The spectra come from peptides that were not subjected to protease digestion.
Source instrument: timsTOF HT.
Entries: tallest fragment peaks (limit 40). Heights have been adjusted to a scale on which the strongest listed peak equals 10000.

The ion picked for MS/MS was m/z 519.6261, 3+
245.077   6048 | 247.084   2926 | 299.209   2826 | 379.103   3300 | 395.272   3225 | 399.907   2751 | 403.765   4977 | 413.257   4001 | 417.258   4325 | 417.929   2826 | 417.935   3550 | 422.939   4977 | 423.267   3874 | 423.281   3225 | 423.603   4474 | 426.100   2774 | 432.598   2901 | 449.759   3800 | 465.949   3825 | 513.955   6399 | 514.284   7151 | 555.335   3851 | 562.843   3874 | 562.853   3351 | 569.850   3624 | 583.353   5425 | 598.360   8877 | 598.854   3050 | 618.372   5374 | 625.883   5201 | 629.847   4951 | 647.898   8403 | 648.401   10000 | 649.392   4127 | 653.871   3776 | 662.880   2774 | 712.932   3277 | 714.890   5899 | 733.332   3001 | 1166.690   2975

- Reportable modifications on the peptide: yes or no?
  No reportable modification.

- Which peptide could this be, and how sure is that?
  * KAVGGLGKLGKDAVED | high, 99%

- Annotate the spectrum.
  733.33 (y7); 629.85 (y13++); 714.89 (y15++); 299.21 (b3); 413.26 (b5); 583.35 (b7); 562.84 (b12++); 598.36 (b13++); 647.90 (b14++); 245.08 (y2-H2O); 403.77 (b9-H2O++); 513.96 (precursor-NH3+++); 648.40 (b14++ 13C)

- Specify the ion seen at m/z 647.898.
  Identity of m/z 647.898: b14++ - the first 14 residues (KAVGGLGKLGKDAV), charge 2+.

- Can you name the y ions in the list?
  y7, y13 and y15.